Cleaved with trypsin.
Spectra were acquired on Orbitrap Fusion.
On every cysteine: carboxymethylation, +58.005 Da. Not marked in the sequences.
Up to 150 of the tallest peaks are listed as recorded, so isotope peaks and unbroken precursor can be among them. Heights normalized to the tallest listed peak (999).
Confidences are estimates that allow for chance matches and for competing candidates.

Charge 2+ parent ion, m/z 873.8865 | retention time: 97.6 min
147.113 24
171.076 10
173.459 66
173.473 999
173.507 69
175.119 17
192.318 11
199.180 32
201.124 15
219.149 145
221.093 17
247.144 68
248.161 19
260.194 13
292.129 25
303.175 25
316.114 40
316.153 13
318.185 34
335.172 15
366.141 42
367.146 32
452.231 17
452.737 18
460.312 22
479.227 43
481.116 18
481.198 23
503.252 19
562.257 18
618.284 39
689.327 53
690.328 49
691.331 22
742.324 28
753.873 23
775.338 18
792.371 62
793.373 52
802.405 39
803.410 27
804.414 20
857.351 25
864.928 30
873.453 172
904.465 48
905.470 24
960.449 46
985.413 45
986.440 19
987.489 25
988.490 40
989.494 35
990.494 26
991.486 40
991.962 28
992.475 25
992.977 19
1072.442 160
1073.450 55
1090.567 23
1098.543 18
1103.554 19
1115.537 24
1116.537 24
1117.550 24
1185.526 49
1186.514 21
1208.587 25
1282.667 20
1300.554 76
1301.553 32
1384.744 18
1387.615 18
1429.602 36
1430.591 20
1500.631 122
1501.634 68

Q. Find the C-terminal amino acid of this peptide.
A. It is lysine (K).

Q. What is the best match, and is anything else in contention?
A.
* FVAEDLSQDCFWTK [99%]

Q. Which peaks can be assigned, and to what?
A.
| m/z | ion |
|---|---|
| 147.113 | y1 |
| 248.161 | y2 |
| 742.324 | y5 |
| 857.351 | y6 |
| 985.413 | y7 |
| 1072.442 | y8 |
| 1185.526 | y9 |
| 1300.554 | y10 |
| 1429.602 | y11 |
| 1500.631 | y12 |
| 247.144 | b2 |
| 318.185 | b3 |
| 562.257 | b5 |
| 219.149 | a2 |
| 316.114 | AED internal |
| 316.153 | DLS internal |
| 1073.450 | y8 isotope |
| 1301.553 | y10 isotope |
| 1501.634 | y12 isotope |

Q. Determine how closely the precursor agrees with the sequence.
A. The calculated m/z equals 873.8876; accordingly, the error equals -1.3 ppm.

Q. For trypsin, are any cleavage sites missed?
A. No.

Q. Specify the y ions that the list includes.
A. y1, y2, y5, y6, y7, y8, y9, y10, y11 and y12.